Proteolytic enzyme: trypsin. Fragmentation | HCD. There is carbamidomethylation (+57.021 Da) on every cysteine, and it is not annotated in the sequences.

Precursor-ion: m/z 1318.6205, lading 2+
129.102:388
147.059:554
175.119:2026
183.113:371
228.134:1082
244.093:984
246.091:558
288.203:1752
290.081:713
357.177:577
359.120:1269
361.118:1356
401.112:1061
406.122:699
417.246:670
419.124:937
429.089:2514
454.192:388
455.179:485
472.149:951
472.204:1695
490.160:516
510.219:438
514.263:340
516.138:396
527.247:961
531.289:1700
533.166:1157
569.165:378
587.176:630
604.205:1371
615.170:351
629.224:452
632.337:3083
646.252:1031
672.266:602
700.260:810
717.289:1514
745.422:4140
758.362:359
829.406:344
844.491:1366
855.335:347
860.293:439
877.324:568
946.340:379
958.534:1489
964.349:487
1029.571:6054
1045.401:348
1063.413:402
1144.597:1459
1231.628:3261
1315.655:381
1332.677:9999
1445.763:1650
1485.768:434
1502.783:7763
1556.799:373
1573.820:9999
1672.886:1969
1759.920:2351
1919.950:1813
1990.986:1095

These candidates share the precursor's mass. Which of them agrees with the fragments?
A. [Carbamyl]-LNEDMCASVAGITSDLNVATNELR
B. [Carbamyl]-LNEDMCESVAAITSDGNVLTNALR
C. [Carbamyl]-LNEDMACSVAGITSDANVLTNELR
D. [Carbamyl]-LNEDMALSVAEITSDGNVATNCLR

The answer is [Carbamyl]-LNEDMACSVAGITSDANVLTNELR, option C. The b and y ion matches total 19 for A, 4 for B, 24 for C and 6 for D.

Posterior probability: 99%
Annotated peaks: 175.119 = y1, 288.203 = y2, 417.246 = y3, 531.289 = y4, 632.337 = y5, 745.422 = y6, 844.491 = y7, 958.534 = y8, 1029.571 = y9, 1144.597 = y10, 1231.628 = y11, 1332.677 = y12, 1445.763 = y13, 1502.783 = y14, 1573.820 = y15, 1672.886 = y16, 1759.920 = y17, 1919.950 = y18, 1990.986 = y19, 646.252 = b5, 717.289 = b6, 877.324 = b7, 964.349 = b8, 1063.413 = b9, 514.263 = y4-17, 1315.655 = y12-17, 1485.768 = y14-17, 1556.799 = y15-17, 629.224 = b5-17, 700.260 = b6-17, 860.293 = b7-17, 946.340 = b8-18, 1045.401 = b9-18, 129.102 = a1, 228.134 = int. VAG, 244.093 = int. NE, 357.177 = int. NEL, 359.120 = int. NED, 490.160 = int. NEDM